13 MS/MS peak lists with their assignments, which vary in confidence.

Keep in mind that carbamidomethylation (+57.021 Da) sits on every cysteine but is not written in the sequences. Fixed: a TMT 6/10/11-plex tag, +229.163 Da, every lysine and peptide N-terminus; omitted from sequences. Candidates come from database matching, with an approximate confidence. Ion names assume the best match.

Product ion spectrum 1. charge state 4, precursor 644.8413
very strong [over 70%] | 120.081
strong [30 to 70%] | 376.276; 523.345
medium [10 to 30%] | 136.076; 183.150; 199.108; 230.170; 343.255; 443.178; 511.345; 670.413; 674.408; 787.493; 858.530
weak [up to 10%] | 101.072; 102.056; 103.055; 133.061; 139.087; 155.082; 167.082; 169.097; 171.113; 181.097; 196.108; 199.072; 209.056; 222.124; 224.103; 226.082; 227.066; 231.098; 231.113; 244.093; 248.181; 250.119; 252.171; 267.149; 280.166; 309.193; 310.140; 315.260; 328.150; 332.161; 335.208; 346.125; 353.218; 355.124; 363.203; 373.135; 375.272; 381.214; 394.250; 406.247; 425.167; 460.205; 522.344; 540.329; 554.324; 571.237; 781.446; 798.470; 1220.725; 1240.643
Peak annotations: {"Q immonium": 101.072, "E immonium": 102.056, "F immonium": 120.081, "Y immonium": 136.076, "int PA": 169.097, "int PT-CO": 171.113, "int PT-H2O": 181.097, "int PT": 199.108, "whole tag": 230.170, "int TE": 231.098, "int DQ": 244.093, "int PTE-H2O": 310.140, "a1": 315.260, "int PTE": 328.150, "int PAY": 332.161, "b1": 343.255, "int TED": 346.125, "int EDQ-H2O": 355.124, "int EDQ": 373.135, "y1": 376.276, "int PTED": 443.178, "b3": 511.345, "y2": 523.345, "int PTEDQ": 571.237, "y3": 670.413, "b4": 674.408, "y4-NH3": 781.446, "b5": 787.493, "y4": 798.470, "b6": 858.530, "y8": 1240.643}
Potential peptides:
- LPAYLATS[+79.9663]PIPTEDQFFK	probable
- LPAYLAT[+79.9663]SPIPTEDQFFK	outside chance
The fragments leave the site open.

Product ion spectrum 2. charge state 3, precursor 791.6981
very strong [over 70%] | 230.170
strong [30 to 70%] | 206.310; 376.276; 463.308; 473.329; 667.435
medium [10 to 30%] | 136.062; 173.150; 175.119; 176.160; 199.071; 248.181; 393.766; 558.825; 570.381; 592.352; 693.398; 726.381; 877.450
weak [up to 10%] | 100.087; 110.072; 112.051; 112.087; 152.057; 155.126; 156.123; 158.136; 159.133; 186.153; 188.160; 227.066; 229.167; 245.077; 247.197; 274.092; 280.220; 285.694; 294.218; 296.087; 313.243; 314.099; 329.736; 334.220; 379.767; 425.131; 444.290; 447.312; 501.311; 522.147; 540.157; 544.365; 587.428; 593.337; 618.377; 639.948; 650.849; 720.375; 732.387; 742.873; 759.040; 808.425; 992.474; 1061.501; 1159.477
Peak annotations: {"whole tag": 230.170, "b1(2+)": 294.218, "b2(2+)": 329.736, "y1": 376.276, "b3(2+)": 393.766, "b4(2+)": 444.290, "y2": 463.308, "b5(2+)": 501.311, "b6(2+)": 558.825, "b1": 587.428, "y3": 592.352, "b7-H3PO4(2+)": 593.337, "b8-H3PO4(2+)": 650.849, "y4": 693.398, "prec-H3PO4(3+)": 759.040, "y5": 808.425, "y6-H3PO4": 877.450, "y7-H3PO4": 992.474, "y8-H3PO4": 1159.477}
Potential peptides:
- KAQTNDS[+79.9663]DS[+79.9663]DTESK	secure

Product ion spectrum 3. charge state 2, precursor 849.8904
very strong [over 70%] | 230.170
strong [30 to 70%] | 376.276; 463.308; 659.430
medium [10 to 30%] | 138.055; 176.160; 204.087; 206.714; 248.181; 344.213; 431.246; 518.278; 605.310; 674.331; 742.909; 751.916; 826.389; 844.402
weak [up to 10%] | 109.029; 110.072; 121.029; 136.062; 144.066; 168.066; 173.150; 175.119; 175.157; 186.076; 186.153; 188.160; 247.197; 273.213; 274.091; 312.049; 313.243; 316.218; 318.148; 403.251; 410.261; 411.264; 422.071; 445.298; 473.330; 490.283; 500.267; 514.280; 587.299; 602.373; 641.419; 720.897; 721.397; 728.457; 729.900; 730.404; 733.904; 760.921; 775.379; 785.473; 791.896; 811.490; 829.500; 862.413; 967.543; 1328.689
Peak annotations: {"whole tag": 230.170, "a1": 316.218, "b1": 344.213, "y1": 376.276, "a2": 403.251, "b2": 431.246, "y2-H2O": 445.298, "y2": 463.308, "a3": 490.283, "b3-H2O": 500.267, "b3": 518.278, "b4-H2O": 587.299, "b4": 605.310, "y4-H2O": 641.419, "y4": 659.430, "b5-H3PO4": 674.331, "y5-H3PO4": 728.457, "b6-H3PO4": 775.379, "y6-H3PO4": 829.500}
Potential peptides:
- NSSSS[+79.9663]TS[+79.9663]PVSK	probable
- NSSS[+79.9663]STS[+79.9663]PVSK	outside chance
The fragments leave the site open.

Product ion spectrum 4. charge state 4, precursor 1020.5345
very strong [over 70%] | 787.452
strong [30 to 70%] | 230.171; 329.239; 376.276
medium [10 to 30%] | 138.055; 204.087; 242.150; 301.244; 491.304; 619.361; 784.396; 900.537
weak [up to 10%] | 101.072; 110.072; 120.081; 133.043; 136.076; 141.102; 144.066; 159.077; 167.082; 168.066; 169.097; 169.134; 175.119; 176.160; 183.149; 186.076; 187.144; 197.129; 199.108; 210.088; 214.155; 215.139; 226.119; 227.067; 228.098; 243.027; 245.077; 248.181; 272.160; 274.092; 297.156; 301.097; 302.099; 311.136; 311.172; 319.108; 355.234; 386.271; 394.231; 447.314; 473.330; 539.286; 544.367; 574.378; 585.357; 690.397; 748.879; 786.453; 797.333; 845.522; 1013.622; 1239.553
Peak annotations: none made
Potential peptides: no confident match

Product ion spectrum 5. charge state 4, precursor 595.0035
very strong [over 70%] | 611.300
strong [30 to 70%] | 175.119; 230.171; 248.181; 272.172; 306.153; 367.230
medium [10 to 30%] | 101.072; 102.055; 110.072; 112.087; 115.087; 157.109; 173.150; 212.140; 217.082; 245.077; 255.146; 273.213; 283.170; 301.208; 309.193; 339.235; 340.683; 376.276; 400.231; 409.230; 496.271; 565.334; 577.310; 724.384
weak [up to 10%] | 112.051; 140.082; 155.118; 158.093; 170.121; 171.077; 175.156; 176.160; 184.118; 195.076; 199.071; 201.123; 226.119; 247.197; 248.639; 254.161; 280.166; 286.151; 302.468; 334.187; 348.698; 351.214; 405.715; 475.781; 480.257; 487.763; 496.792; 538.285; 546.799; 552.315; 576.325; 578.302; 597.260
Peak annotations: {"Q immonium": 101.072, "E immonium": 102.055, "H immonium": 110.072, "R-NH3 immonium": 112.087, "y1-H2O": 157.109, "y1-NH3": 158.093, "y1": 175.119, "b1(2+)": 184.118, "int TD-H2O": 199.071, "int TD": 217.082, "whole tag": 230.171, "int ED": 245.077, "b2(2+)": 248.639, "y2-H2O": 254.161, "y2-NH3": 255.146, "y2": 272.172, "y4(2+)": 283.170, "b3(2+)": 306.153, "a1": 339.235, "y5(2+)": 340.683, "b1": 367.230, "y3": 409.230, "b2": 496.271, "y4": 565.334, "b3": 611.300, "b4": 724.384}
Potential peptides:
- HEDLQTDES[+79.9663]SMDDRHPR	outside chance
- HEDLQTDESS[+79.9663]MDDRHPR	outside chance
- HEDLQT[+79.9663]DESSMDDRHPR	outside chance
The fragments leave the site open.

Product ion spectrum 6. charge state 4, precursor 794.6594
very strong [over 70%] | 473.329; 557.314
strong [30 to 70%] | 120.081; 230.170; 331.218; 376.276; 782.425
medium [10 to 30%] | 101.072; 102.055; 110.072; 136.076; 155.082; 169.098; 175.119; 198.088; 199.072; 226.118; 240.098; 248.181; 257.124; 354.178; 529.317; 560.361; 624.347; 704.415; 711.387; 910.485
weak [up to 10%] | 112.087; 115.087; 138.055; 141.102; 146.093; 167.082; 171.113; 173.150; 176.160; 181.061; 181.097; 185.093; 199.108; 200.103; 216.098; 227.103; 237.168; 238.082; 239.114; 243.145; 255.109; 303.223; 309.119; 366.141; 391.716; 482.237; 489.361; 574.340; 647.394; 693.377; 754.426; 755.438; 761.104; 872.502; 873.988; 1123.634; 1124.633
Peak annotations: none made
Potential peptides: unknown

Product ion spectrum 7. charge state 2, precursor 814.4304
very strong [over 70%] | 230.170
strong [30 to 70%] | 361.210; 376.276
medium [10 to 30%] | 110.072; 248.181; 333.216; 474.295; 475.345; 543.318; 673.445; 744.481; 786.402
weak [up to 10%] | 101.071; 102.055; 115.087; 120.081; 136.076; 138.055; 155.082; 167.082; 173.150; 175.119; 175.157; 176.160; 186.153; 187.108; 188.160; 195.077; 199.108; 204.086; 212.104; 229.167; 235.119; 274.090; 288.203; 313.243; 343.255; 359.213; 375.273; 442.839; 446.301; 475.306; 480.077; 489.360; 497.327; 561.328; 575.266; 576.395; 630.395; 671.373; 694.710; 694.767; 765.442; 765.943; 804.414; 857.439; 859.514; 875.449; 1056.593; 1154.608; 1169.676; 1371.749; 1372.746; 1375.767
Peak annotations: {"Q immonium": 101.071, "int PT": 199.108, "whole tag": 230.170, "a1": 333.216, "b1": 361.210, "y1": 376.276, "a2": 446.301, "b2": 474.295, "b2 13C": 475.306, "y2": 475.345, "b3-H3PO4": 543.318, "y3": 576.395, "b4-H3PO4": 671.373, "y4": 673.445, "y5": 744.481, "prec-H3PO4(2+)": 765.442, "b5-H3PO4": 786.402, "b6-H3PO4": 857.439, "y6": 859.514, "y8-H3PO4": 1056.593, "y9-H3PO4": 1169.676}
Potential peptides:
- MLS[+79.9663]QDAPTVK	secure

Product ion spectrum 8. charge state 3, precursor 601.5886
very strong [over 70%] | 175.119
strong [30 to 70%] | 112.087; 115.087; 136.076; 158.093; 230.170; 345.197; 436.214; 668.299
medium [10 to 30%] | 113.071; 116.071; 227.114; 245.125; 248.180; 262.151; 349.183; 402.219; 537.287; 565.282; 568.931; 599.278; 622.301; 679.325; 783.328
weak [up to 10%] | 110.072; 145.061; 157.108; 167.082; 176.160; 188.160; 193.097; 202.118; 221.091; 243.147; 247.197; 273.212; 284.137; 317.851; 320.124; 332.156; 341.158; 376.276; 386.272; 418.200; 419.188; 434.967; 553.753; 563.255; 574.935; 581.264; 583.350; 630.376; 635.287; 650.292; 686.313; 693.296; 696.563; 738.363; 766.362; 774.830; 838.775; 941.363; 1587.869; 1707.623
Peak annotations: {"R-NH3 immonium": 112.087, "Y immonium": 136.076, "int GS": 145.061, "y1-H2O": 157.108, "y1-NH3": 158.093, "y1": 175.119, "int GY-CO": 193.097, "int GY": 221.091, "whole tag": 230.170, "y2-NH3": 245.125, "y2": 262.151, "y3-NH3": 332.156, "b1": 345.197, "y3": 349.183, "b2": 402.219, "y4-H2O": 418.200, "y4-NH3": 419.188, "y4": 436.214, "a3": 537.287, "b9-H3PO4(2+)": 553.753, "b3": 565.282, "prec-H3PO4(3+)": 568.931, "y5-H2O": 581.264, "y5": 599.278, "b4": 622.301, "b10-H3PO4(2+)": 635.287, "y6-H3PO4": 668.299, "b5": 679.325, "a6": 738.363, "b6": 766.362, "y7-H3PO4": 783.328}
Potential peptides:
- DGYGGSRDS[+79.9663]YSSSR	probable
- DGYGGS[+79.9663]RDSYSSSR	outside chance
The fragments leave the site open.

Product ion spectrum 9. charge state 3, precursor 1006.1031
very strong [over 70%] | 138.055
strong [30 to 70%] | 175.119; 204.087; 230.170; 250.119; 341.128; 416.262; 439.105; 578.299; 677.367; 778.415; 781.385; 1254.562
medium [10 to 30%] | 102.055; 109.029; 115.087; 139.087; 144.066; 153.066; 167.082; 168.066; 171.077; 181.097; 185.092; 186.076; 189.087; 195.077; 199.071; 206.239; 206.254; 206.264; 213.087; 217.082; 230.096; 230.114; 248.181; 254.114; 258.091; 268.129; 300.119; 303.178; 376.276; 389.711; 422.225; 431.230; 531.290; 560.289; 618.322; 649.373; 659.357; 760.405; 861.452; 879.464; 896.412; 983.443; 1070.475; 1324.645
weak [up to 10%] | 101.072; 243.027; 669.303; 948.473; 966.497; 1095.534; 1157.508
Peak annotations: {"Q immonium": 101.072, "E immonium": 102.055, "y1": 175.119, "whole tag": 230.170, "y2": 303.178, "y3": 416.262, "int PCT[+79.9663]": 439.105, "y4": 531.290, "b4-H2O": 560.289, "b4": 578.299, "y5": 618.322, "a5": 649.373, "b5-H2O": 659.357, "y12-H3PO4(2+)": 669.303, "b5": 677.367, "b6-H2O": 760.405, "b6": 778.415, "y6": 781.385, "b7-H2O": 861.452, "b7": 879.464, "y7": 896.412, "b8": 966.497, "y8": 983.443, "y9": 1070.475, "b9": 1095.534, "y10": 1157.508, "y11": 1254.562, "b11": 1324.645}
Potential peptides:
- SSSSVTTSETQPCT[+79.9663]PSSSDYSDLQR	probable

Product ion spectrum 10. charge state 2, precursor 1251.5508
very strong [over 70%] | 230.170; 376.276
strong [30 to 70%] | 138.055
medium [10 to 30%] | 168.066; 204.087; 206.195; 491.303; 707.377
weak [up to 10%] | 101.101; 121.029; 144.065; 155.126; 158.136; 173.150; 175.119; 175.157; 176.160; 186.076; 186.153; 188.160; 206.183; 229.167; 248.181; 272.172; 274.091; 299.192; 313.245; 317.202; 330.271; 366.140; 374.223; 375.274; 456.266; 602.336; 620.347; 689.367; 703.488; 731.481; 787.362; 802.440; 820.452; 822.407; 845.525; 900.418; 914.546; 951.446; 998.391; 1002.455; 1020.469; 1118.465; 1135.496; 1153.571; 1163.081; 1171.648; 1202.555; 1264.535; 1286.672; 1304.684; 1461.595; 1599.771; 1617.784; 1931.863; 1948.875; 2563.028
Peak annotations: {"whole tag": 230.170, "b1": 317.202, "b2": 374.223, "y1": 376.276, "y2": 491.303, "y3-H2O": 602.336, "y3": 620.347, "y4-H2O": 689.367, "a3": 703.488, "y4": 707.377, "b3": 731.481, "y5": 822.407, "b4": 845.525, "b5-H3PO4": 914.546, "y6": 951.446, "y7-H3PO4": 1020.469, "y8-H3PO4": 1135.496, "b7-H3PO4": 1171.648, "prec-H3PO4(2+)": 1202.555, "y9-H3PO4": 1264.535, "b8-H3PO4": 1286.672}
Potential peptides:
- SGKNS[+79.9663]QEDS[+79.9663]EDSEDK	secure

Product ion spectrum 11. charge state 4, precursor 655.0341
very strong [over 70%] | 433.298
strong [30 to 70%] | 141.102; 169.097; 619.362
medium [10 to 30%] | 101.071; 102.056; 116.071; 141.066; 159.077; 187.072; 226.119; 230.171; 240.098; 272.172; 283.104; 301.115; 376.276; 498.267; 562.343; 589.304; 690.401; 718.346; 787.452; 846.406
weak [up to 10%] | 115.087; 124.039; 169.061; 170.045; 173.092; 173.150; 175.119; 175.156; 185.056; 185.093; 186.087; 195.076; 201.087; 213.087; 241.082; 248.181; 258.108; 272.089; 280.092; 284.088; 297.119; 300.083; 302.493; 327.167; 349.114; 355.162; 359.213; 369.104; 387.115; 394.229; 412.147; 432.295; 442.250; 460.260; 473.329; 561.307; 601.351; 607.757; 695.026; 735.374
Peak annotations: {"Q immonium": 101.071, "E immonium": 102.056, "int SA-H2O": 141.066, "int PA-CO": 141.102, "int SA": 159.077, "int GE-H2O": 169.061, "int PA": 169.097, "int AE-CO": 173.092, "int DP-CO": 185.093, "int QG": 186.087, "int GE": 187.072, "int AE": 201.087, "int DP": 213.087, "int PAG": 226.119, "whole tag": 230.171, "int EQ-H2O": 240.098, "int EQ": 258.108, "int QGD": 301.115, "int PAGE": 355.162, "b1": 359.213, "y1": 376.276, "y6(2+)": 394.229, "y2": 433.298, "b2-H2O": 442.250, "b2": 460.260, "a3": 561.307, "y3": 562.343, "b3": 589.304, "y4-H2O": 601.351, "y4": 619.362, "y5": 690.401, "b4": 718.346, "y6": 787.452, "b5": 846.406}
Potential peptides:
- ETEEQDS[+79.9663]DSAEQGDPAGEGK	uncertain
- ETEEQDSDS[+79.9663]AEQGDPAGEGK	uncertain
The fragments leave the site open.

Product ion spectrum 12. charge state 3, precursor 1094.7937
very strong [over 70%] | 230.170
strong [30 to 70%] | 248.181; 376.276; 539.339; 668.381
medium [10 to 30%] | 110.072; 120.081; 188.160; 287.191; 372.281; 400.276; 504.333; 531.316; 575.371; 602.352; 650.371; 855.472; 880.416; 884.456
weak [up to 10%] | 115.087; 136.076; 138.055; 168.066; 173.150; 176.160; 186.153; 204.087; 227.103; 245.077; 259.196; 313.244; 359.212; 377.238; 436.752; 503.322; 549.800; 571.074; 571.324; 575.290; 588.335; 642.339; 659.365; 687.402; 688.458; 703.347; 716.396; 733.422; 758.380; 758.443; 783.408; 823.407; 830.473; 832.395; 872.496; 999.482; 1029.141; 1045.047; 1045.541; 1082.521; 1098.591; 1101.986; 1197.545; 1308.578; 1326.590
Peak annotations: none made
Potential peptides: unidentified

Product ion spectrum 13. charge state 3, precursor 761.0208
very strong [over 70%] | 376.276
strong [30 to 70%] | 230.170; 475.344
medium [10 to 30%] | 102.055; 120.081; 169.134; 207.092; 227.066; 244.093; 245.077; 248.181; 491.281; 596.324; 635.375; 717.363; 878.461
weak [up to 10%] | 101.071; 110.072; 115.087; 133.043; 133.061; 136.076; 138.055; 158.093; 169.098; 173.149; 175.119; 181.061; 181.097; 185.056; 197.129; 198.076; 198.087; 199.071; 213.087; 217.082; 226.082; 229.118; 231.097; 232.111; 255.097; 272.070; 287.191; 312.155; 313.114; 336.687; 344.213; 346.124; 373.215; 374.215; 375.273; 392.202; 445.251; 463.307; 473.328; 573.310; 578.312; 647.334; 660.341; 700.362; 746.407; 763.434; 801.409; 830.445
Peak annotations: {"Q immonium": 101.071, "E immonium": 102.055, "F immonium": 120.081, "C(cam) immonium": 133.043, "whole tag": 230.170, "b1": 344.213, "int TED": 346.124, "y1": 376.276, "y2": 475.344, "b2": 491.281, "b3": 578.312, "y3": 635.375, "b4-H3PO4": 647.334, "y4-NH3": 746.407, "y4": 763.434, "y5": 878.461}
Potential peptides:
- NFSS[+79.9663]ATEDEIDQCVK	favoured
- NFSSAT[+79.9663]EDEIDQCVK	outside chance
- NFS[+79.9663]SATEDEIDQCVK	outside chance
The fragments leave the site open.

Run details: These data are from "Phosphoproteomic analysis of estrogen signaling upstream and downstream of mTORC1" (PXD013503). The sample material stems from Homo sapiens. The peptides were measured on Q Exactive.